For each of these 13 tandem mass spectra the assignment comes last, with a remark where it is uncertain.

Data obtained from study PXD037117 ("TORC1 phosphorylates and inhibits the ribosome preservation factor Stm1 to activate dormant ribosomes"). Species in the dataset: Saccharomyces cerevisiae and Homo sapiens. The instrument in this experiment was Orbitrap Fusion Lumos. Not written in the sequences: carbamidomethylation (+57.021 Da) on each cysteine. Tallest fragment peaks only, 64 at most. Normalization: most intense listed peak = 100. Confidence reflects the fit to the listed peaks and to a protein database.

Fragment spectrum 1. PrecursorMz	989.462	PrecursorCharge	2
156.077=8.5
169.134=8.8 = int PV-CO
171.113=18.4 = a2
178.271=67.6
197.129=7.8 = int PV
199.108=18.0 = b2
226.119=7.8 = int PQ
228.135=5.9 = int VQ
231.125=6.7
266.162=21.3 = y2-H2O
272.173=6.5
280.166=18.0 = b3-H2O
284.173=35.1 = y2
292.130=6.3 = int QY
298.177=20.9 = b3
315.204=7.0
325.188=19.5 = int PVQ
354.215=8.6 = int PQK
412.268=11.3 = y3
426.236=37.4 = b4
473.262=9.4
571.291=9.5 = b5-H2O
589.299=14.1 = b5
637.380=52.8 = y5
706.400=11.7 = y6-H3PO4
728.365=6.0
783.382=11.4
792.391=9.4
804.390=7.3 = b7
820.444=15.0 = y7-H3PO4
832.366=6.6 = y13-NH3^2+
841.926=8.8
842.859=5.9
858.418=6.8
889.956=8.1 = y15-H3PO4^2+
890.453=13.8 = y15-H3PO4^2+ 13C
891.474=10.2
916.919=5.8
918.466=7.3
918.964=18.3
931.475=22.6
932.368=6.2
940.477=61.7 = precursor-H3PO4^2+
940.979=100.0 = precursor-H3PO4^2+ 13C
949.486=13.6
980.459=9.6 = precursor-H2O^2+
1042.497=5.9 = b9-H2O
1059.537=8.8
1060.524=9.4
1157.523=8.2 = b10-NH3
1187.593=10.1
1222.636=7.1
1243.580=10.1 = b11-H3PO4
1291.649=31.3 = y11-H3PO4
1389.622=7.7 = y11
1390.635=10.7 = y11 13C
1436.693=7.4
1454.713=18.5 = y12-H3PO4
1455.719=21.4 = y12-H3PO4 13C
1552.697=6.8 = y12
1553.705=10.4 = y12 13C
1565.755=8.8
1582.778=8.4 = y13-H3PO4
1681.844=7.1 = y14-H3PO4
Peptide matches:
  TPVQYSQQQNS[+79.9663]PQKHK 0.99
Mods: phosphorylation on S11; Bonds covered: 8 of 15

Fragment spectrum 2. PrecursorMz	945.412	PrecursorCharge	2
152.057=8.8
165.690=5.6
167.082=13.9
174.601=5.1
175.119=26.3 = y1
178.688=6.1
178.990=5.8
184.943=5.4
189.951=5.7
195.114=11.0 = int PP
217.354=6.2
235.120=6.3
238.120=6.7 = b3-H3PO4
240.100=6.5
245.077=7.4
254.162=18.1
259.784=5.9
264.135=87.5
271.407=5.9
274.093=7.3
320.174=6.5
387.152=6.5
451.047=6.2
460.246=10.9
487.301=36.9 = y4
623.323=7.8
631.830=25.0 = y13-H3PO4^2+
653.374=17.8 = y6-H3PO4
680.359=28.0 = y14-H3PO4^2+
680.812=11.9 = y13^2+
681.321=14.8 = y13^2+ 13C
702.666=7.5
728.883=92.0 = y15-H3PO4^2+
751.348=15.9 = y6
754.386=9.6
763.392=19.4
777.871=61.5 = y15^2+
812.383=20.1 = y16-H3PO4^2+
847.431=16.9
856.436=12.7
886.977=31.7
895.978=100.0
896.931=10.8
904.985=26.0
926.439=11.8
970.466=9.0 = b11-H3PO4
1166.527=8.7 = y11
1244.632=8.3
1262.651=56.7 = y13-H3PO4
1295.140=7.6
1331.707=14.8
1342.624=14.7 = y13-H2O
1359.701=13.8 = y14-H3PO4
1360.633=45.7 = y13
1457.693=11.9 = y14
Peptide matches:
  APS[+79.9663]PPPPGSEAAPS[+79.9663]PSKR 0.98
Mods: phosphorylation on S3 and phosphorylation on S14; Bonds covered: 7 of 17

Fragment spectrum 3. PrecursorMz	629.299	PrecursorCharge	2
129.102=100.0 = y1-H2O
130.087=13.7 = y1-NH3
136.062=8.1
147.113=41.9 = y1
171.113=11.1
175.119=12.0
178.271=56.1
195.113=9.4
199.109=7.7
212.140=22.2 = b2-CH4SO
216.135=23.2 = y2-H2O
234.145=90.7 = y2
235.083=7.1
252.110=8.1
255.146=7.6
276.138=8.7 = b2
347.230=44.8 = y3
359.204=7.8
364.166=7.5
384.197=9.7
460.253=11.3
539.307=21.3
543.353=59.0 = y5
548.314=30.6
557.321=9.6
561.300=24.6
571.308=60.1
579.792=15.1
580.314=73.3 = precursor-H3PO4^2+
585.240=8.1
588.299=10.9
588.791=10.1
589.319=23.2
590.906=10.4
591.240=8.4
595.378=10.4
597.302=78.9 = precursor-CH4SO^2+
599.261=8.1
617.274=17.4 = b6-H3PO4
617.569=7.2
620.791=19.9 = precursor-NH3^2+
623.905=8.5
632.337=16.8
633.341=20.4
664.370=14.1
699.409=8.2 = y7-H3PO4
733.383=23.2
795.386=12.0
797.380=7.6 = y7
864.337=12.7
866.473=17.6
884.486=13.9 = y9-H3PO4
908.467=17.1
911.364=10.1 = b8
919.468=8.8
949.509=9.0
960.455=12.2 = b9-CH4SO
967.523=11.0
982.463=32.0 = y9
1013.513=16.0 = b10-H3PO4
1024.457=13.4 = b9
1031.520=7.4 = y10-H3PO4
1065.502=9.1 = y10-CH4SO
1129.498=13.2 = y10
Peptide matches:
  KM[+15.9949]ANSS[+79.9663]PVLSK 0.75
  KM[+15.9949]ANS[+79.9663]SPVLSK 0.20

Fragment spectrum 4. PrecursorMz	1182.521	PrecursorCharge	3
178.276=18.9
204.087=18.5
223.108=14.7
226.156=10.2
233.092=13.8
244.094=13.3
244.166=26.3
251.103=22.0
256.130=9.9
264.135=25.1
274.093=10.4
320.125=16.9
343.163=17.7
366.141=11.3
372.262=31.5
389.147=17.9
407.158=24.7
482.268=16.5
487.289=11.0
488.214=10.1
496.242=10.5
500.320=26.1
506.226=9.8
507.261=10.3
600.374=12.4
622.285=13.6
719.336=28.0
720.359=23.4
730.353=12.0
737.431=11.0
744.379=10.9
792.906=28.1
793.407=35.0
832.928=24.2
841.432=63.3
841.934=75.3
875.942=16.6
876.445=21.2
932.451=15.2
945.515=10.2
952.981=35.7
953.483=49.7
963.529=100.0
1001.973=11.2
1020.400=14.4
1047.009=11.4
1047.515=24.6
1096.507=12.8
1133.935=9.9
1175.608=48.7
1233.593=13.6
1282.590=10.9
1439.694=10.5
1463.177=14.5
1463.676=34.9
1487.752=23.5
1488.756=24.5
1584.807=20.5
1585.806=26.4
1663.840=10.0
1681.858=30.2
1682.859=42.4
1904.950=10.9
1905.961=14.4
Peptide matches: not identified

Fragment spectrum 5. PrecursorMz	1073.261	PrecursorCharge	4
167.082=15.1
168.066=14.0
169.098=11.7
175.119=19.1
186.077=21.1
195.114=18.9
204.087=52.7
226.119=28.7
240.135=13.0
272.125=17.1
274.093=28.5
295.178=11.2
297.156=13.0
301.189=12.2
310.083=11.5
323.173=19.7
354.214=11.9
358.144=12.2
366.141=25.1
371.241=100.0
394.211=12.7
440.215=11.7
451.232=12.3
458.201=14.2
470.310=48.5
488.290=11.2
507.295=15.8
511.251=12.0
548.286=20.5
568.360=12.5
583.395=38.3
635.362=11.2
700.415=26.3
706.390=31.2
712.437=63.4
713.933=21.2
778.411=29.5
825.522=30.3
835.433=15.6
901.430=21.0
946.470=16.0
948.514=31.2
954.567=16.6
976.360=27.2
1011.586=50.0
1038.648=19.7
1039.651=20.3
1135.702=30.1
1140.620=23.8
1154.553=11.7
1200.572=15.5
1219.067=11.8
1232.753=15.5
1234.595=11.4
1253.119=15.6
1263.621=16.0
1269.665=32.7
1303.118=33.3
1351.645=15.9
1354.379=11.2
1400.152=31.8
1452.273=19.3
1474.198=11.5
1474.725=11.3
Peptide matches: unknown

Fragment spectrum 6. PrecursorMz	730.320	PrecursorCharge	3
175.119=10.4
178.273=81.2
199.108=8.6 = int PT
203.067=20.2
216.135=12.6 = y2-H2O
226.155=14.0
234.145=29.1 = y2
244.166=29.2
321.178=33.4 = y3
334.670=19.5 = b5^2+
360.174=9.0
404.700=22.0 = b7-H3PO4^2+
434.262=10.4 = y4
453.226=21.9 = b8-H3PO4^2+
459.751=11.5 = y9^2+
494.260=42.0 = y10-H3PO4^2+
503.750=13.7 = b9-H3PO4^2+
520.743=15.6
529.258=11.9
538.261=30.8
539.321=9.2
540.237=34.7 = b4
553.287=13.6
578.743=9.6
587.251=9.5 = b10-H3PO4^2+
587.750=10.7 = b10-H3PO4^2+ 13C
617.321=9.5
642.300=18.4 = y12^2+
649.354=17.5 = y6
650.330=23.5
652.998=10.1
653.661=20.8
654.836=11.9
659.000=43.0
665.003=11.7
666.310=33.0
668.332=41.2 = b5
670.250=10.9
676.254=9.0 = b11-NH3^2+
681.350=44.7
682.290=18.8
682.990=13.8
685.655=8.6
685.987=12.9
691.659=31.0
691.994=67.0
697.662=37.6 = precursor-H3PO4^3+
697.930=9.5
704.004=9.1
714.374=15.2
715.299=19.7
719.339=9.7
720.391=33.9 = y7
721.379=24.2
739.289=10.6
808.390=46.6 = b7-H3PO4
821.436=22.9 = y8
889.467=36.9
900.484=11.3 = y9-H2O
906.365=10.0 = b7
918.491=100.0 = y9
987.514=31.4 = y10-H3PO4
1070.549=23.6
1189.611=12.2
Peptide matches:
  KNCHKS[+79.9663]APTS[+79.9663]PTATNISSK 0.98
Mods: phosphorylation on S6 and phosphorylation on S10; Bonds covered: 10 of 18

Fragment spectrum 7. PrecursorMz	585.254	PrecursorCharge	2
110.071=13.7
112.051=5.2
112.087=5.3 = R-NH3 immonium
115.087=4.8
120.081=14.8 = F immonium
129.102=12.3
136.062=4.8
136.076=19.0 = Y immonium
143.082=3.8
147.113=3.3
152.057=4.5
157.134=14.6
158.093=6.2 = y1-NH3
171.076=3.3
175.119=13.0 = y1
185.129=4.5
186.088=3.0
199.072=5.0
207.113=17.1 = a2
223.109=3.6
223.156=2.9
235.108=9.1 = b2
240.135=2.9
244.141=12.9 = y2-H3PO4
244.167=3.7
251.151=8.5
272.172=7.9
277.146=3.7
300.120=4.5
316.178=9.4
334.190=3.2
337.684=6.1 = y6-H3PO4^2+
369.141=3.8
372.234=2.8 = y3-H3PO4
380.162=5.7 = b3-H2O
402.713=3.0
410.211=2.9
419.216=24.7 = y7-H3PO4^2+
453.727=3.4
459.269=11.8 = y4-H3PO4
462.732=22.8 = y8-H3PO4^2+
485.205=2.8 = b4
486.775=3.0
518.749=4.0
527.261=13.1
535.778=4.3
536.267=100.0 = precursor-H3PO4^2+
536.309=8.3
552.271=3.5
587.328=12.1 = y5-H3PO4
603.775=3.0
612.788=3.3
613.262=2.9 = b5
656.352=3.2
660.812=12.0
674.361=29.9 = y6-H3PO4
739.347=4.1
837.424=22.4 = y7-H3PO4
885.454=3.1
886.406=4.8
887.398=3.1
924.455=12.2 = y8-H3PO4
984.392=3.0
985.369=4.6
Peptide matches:
  FSYSQSKS[+79.9663]R 0.95
Mods: phosphorylation on S8; Bonds covered: 4 of 8

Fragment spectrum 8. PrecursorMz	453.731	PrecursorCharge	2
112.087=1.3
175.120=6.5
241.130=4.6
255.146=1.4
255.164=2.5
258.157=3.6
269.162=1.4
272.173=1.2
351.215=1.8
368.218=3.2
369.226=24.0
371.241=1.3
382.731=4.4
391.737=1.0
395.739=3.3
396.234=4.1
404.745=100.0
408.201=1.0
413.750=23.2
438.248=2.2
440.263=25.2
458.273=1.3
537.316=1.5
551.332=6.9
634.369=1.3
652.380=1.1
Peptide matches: unknown

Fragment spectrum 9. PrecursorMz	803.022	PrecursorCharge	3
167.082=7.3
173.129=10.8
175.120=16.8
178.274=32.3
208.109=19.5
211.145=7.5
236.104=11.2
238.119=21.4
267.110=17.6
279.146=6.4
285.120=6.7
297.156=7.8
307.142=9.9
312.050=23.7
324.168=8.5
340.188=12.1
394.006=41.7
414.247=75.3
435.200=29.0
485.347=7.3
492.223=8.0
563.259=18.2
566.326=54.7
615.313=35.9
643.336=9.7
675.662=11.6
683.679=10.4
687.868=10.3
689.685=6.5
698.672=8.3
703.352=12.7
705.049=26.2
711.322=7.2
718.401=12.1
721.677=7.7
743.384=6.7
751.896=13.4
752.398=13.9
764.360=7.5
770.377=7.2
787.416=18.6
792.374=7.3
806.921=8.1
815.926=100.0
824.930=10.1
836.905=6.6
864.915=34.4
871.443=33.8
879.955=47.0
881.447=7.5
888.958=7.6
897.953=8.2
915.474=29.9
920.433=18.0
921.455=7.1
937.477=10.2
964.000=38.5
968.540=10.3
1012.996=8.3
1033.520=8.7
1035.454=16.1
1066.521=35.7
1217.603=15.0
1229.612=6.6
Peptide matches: no peptide assigned

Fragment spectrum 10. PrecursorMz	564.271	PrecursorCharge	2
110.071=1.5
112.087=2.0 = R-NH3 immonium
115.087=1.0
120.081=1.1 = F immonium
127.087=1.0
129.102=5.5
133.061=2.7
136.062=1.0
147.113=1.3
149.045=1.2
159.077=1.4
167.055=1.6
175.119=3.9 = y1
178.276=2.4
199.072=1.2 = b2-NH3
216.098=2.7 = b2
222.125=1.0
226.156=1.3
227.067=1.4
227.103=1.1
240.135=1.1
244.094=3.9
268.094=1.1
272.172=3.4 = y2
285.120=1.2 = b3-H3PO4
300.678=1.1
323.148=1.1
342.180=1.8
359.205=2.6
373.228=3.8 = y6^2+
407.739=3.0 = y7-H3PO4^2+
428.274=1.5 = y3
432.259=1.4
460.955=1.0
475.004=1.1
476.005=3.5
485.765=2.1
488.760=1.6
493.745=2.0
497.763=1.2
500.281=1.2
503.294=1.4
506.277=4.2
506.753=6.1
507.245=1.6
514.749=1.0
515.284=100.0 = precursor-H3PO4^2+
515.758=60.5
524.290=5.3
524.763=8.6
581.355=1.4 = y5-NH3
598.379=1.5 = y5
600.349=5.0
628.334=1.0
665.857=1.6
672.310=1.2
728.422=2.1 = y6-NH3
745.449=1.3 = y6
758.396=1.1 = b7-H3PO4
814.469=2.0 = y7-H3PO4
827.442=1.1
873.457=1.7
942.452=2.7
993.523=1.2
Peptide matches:
  SQS[+79.9663]FAVRPR 0.99
Mods: phosphorylation on S3; Bonds covered: 6 of 8

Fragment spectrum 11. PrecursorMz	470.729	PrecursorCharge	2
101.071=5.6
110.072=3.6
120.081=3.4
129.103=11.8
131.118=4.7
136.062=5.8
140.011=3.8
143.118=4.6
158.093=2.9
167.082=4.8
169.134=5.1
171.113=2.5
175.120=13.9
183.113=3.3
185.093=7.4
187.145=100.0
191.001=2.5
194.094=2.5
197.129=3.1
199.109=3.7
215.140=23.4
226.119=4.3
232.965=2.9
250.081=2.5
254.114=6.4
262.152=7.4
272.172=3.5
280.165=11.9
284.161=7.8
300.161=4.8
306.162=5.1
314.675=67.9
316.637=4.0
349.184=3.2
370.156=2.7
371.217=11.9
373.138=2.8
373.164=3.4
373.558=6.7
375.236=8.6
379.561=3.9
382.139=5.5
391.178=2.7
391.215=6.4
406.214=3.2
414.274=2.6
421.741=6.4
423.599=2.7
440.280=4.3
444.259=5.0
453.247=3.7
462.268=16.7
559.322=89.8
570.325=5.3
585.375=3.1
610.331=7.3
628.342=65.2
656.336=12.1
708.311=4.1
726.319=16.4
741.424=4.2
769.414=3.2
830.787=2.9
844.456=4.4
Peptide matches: not identified

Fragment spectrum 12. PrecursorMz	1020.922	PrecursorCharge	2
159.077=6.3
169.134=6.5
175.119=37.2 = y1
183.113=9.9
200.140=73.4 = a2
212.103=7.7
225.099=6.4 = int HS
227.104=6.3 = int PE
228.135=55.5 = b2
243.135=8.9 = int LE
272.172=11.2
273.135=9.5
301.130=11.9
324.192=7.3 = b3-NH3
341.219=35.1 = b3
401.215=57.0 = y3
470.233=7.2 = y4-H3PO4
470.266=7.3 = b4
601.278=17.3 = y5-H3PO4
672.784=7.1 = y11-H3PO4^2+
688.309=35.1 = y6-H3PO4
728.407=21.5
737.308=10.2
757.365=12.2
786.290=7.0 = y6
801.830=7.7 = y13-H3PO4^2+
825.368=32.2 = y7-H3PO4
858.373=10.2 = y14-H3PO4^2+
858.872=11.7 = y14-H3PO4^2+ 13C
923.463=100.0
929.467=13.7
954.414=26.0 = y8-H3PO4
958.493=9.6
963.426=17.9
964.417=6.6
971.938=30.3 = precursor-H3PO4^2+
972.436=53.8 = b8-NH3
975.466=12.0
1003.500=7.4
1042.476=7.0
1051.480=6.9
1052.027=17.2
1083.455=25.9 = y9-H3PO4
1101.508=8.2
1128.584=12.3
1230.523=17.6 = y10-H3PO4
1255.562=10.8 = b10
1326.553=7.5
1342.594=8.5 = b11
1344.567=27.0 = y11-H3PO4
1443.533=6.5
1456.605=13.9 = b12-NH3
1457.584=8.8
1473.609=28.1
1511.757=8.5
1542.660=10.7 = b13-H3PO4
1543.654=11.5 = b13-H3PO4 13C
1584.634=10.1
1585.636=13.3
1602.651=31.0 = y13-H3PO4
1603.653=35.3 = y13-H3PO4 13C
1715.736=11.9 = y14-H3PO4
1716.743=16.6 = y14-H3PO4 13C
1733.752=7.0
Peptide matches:
  NLLEENFEEHSMS[+79.9663]PER 0.95
Mods: phosphorylation on S13; Bonds covered: 7 of 15

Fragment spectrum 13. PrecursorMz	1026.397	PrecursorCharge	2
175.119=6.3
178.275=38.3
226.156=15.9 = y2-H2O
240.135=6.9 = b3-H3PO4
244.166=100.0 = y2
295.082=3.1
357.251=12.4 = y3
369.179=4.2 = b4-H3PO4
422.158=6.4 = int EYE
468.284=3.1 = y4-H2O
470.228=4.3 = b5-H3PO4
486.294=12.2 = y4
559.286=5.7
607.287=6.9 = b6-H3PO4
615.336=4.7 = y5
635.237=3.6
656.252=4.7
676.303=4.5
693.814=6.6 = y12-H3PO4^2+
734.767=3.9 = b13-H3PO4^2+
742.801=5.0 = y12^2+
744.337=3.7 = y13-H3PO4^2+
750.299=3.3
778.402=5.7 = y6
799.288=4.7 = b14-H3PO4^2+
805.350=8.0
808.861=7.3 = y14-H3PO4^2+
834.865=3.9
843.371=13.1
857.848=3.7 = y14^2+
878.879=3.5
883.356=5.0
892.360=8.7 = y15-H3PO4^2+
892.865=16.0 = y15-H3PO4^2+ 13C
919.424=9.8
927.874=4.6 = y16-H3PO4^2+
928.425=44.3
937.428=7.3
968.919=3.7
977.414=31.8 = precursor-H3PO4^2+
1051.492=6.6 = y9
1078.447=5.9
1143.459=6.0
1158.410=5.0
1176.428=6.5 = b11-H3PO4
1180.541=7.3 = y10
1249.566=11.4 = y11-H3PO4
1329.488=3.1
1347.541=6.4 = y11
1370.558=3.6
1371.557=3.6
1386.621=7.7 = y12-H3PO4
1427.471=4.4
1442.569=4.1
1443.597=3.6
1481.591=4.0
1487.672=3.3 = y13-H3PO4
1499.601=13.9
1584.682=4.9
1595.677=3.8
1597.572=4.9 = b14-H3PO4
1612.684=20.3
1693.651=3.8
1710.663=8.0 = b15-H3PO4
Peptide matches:
  VAS[+79.9663]ETHS[+79.9663]EGSEYEELPK 0.99
Mods: phosphorylation on S3 and phosphorylation on S7; Bonds covered: 10 of 16